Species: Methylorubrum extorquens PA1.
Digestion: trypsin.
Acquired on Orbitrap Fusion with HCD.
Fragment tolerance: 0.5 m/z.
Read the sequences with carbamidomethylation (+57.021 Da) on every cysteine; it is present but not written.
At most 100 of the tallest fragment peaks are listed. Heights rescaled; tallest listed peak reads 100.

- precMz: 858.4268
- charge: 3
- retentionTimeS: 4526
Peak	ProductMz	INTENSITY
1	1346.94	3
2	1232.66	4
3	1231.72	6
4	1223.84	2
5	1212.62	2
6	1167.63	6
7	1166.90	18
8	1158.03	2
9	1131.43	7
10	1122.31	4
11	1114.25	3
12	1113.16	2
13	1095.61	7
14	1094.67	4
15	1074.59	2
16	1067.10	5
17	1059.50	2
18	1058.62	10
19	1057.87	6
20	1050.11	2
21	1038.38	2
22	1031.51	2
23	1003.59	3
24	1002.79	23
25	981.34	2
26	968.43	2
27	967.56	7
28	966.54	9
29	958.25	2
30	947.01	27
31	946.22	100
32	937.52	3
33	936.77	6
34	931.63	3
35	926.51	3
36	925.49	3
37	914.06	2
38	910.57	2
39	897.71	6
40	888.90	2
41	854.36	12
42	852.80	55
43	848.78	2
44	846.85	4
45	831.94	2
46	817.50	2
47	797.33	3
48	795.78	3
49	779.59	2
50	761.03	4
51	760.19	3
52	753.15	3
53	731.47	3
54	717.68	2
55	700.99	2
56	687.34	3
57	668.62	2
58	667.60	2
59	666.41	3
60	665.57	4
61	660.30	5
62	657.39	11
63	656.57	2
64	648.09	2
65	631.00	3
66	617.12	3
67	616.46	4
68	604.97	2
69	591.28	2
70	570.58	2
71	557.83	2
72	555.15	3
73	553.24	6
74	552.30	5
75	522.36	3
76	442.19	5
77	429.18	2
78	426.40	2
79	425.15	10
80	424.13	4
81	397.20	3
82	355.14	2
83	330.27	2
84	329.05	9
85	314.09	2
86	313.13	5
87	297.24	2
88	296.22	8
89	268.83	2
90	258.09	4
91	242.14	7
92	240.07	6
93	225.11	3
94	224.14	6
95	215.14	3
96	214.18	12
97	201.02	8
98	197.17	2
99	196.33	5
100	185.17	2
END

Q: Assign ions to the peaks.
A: 214.18 (a2+), 224.14 (b2-H2O+), 242.14 (b2+), 296.22 (b3-NH3+), 313.13 (b3+), 425.15 (b4-NH3+), 442.19 (b4+), 522.36 (y4+), 552.30 (b5-H2O+), 553.24 (b5-NH3+), 854.36 (y16++), 946.22 (y18++), 966.54 (y8+), 1002.79 (y19++), 1094.67 (y10+), 1166.90 (y22++), 1231.72 (y11+), 1232.66 (y11+ 13C)

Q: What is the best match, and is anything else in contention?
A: QLAEQIPSTTSADHGAPFAEIFSR
Estimated probability: 0.99

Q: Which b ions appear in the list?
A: b2, b3 and b4.

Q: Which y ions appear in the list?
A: y4, y8, y10, y11, y16, y18, y19 and y22.

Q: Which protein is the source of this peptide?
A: Methenyltetrahydromethanopterin cyclohydrolase (mch, A0A1P8QVI0), residues 256 to 279.

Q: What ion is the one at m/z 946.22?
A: Assignment for m/z 946.22: y18++, i.e. the last 18 residues (PSTTSADHGAPFAEIFSR), charge 2+.